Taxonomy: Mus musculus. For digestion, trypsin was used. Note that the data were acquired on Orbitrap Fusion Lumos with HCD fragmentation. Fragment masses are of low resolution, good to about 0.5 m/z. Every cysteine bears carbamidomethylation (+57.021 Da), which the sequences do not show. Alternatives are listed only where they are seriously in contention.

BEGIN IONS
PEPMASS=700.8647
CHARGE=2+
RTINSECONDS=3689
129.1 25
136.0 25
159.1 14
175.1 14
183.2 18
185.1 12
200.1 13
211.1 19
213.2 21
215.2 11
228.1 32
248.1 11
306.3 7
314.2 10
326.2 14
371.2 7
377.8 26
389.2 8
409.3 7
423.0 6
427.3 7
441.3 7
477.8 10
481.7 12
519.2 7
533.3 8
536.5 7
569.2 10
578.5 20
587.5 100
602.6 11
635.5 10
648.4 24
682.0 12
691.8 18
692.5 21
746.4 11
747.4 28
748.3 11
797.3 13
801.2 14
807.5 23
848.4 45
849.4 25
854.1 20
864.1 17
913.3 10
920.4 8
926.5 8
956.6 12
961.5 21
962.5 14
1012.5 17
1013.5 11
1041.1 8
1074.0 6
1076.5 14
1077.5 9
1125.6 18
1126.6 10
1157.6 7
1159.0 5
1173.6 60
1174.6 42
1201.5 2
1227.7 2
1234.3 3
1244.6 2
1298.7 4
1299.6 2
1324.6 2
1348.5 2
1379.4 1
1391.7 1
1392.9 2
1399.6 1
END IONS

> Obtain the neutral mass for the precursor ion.
By the relation M = (m/z − 1.00728) × 2, M is 1399.715 Da.

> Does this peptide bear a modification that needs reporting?
No, nothing to report.

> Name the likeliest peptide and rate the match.
1. INPDLTVENVMR - confident

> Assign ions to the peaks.
y1 (175.1) | y2 (306.3) | y4 (519.2) | y5 (648.4) | y6 (747.4) | y7 (848.4) | y8 (961.5) | y8^2 (481.7) | y9 (1076.5) | y10 (1173.6) | y10^2 (587.5) | b2 (228.1) | y11-18^2 (635.5) | b2-17 (211.1) | a2 (200.1) | precursor-18^2 (691.8) | y6 isotope (748.3) | y7 isotope (849.4) | y8 isotope (962.5) | y10 isotope (1174.6)

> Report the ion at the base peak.
Ion y10^2 is the peak at m/z 587.5: the last 10 residues (PDLTVENVMR), charge 2+.